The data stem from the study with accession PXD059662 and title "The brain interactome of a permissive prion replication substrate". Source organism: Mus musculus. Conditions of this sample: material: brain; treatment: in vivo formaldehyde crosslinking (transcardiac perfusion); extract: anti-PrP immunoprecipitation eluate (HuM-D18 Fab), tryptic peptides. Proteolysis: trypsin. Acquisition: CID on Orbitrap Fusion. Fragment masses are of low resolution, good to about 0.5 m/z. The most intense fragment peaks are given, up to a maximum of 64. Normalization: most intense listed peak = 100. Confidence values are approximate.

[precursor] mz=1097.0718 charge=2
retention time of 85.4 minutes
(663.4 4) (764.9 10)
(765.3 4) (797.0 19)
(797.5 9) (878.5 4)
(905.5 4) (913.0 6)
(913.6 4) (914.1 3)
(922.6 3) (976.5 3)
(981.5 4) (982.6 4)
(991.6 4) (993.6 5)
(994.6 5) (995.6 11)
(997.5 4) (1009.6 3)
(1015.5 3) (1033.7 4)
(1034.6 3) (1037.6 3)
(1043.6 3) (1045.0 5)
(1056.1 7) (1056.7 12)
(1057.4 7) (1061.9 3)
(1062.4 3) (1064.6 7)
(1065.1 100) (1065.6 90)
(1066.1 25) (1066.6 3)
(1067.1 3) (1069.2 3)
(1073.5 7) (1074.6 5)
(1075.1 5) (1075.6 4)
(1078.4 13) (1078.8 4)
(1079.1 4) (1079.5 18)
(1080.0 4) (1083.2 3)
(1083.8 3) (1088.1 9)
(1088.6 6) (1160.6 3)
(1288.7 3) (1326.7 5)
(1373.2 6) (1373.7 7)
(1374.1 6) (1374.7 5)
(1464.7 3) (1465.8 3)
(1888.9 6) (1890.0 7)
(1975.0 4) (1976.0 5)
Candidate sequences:
* ATLTVDK[iTRAQ8plex]SSSATYM[Oxidation]ELR: about even, 60%
* anything else: about even, 40%
Observed mass: 2192.129 Da
Assigned peaks: y11 2+ 797.0; p-H2O 2+ 1088.1; y9 1073.5; b15-NH3 1888.9; y9 13C 1074.6; b7 1033.7; y10 1160.6; b7-H2O 1015.5; b7 13C 1034.6